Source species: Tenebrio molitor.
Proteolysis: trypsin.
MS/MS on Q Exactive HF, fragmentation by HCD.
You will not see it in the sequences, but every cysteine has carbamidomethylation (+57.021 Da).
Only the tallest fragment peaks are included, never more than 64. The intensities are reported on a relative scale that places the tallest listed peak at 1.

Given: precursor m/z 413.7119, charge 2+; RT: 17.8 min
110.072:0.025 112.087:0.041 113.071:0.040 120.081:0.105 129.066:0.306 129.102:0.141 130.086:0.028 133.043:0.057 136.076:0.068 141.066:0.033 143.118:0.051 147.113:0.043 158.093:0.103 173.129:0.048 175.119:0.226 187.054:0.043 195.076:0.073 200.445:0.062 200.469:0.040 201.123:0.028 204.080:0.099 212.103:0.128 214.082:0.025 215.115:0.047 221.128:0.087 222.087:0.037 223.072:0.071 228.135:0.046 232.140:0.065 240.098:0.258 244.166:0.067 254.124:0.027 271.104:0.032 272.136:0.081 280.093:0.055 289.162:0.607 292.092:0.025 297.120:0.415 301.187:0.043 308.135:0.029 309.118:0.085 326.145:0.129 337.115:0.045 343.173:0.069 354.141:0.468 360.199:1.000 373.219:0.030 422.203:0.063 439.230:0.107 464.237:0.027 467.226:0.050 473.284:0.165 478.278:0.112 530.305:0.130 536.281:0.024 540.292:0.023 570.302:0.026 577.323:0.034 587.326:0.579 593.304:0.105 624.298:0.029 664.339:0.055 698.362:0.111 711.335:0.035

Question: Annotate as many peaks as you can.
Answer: 175.12 is y1 +R; 232.14 is y2 +G; 289.16 is y3 +G; 360.20 is y4 +A; 473.28 is y5 +L; 530.31 is y6 +G; 587.33 is y7 +G; 240.10 is b2 +[-17.0265]-QQ; 297.12 is b3 +G; 354.14 is b4 +G; 467.23 is b5 +L; 158.09 is y1-NH3; 215.12 is y2-NH3; 272.14 is y3-NH3; 343.17 is y4-NH3; 570.30 is y7-NH3; 698.36 is y8-NH3; 222.09 is b2-H2O; 223.07 is b2-NH3; 280.09 is b3-NH3; 337.12 is b4-NH3; 212.10 is a2; 326.15 is a4; 439.23 is a5; 129.07 is int AG; 228.14 is int GGL; 112.09 is R-NH3 immonium

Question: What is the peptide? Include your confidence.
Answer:
#1 [-17.0265]-QQGGLAGGR (99%)

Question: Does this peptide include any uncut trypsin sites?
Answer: It has none.

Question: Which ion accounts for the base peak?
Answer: m/z 360.199 = y4; the last 4 residues (AGGR), charge 1+.

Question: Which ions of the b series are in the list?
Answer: b2, b3, b4 and b5.